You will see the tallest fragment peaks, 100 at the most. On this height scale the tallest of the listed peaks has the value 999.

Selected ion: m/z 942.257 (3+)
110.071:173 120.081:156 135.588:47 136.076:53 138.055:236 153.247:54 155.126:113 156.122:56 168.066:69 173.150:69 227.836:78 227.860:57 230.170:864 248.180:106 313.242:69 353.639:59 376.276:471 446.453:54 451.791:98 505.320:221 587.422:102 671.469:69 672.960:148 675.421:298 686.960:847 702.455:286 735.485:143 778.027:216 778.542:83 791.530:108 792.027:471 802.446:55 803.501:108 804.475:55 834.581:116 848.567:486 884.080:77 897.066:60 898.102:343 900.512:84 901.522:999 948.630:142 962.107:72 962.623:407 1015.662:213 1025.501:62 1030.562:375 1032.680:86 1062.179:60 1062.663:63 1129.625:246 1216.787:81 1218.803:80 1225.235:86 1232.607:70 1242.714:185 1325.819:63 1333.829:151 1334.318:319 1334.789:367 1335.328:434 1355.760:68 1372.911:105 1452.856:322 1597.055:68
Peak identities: 230.170 is tag ion, 376.276 is y1, 451.791 is b4^2, 505.320 is y2, 587.422 is b1, 671.469 is int. TVIK[+229.1629], 675.421 is y4, 686.960 is b6^2, 702.455 is b2, 735.485 is b7^2, 792.027 is b8^2, 803.501 is b3, 804.475 is y5, 848.567 is b9^2, 898.102 is b10^2, 901.522 is y6, 962.107 is y13^2, 962.623 is b11^2, 1015.662 is b5, 1030.562 is y7, 1062.179 is y15^2, 1129.625 is y8, 1225.235 is b16^2, 1242.714 is y9, 1372.911 is b6, 1452.856 is y11
Possible identities:
#1 [+229.1629]-K[+229.1629]DTVIK[+229.1629]PLLVEPEGLEK[+229.1629]: near certain
Chemical formula: C119[13C]16H230N24[15N]4O35; Calculated mass: 2823.7497 Da; Intensity explained: 64%; Bonds covered: 15 of 16; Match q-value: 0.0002; From protein: Alpha-2-macroglobulin (A2M, P01023); Position in protein: 896-912; Observed mass: 2823.749 Da; Residues the ladder does not order: G14-L15

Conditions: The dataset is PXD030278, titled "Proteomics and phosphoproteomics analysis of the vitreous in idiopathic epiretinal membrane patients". Sample origin: Homo sapiens. Vitreous lysed with protease and phosphatase inhibitors, acetone-precipitated, trypsin-digested, TMT-labelled, high-pH RP fractionated into 9 fractions, IMAC phosphopeptide enrichment; nanoLC-MS/MS on Orbitrap Exploris 480 with FAIMS, DDA HCD. Sample conditions: material: vitreous humor. The enzyme used for digestion was trypsin. Instrument = Orbitrap Exploris 480; fragmentation = HCD.